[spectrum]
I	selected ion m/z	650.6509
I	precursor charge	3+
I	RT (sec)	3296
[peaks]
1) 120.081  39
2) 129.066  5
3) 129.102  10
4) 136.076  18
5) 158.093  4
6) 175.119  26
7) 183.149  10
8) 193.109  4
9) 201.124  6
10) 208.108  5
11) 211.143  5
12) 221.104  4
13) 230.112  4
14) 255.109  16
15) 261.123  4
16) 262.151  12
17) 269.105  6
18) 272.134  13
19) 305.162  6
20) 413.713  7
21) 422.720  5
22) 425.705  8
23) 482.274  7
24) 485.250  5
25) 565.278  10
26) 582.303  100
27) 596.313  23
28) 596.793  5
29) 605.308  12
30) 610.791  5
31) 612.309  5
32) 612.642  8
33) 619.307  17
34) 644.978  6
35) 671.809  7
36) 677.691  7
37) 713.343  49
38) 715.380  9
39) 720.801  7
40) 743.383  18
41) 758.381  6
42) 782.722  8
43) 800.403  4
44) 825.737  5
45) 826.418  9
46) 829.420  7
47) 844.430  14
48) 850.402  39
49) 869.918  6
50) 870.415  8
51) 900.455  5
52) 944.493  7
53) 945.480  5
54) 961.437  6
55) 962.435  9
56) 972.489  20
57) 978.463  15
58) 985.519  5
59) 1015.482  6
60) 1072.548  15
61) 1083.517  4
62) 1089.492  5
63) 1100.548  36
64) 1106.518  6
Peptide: DRPINFTQQHMPYFR
P(correct): 99%
Next best: none close
Molecular formula: C88H128N26O23S; Error: -3.0 ppm; Share of listed intensity explained: 78%; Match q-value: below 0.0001; Protein match: Sentrin-specific protease 1 (SENP1, Q9P0U3); Neutral mass: 1948.931 Da
Peaks accounted for: 175.119 [y1], 485.250 [y3], 582.303 [y4], 713.343 [y5], 850.402 [y6], 425.705 [y6^2+], 978.463 [y7], 1106.518 [y8], 612.309 [y14^3+], 272.134 [b2], 482.274 [b4], 596.313 [b5], 743.383 [b6], 844.430 [b7], 422.720 [b7^2+], 972.489 [b8], 1100.548 [b9], 619.307 [b10^2+], 158.093 [y1-NH3], 305.162 [y2-NH3], 565.278 [y4-NH3], 961.437 [y7-NH3], 1089.492 [y8-NH3], 255.109 [b2-NH3], 826.418 [b7-H2O], 413.713 [b7-H2O^2+], 1083.517 [b9-NH3], 610.791 [b10-NH3^2+], 944.493 [a8], 1072.548 [a9], 644.978 [parent-NH3^3+], 183.149 [PI-CO internal], 211.143 [PI internal], 230.112 [TQ internal], 261.123 [PY internal], 269.105 [HM internal], 120.081 [immonium F], 136.076 [immonium Y], 612.642 [y14^3+ 13C]

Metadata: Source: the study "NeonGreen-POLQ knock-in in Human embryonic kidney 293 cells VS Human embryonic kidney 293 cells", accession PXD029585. Taxonomy: Homo sapiens. Conditions of this sample: strain: HEK-293T; material: nuclear extract; extract: mNeonGreen-Trap immunoprecipitation. Enzyme: trypsin. For these measurements the instrument was Orbitrap Exploris 480 and fragmentation was done by HCD.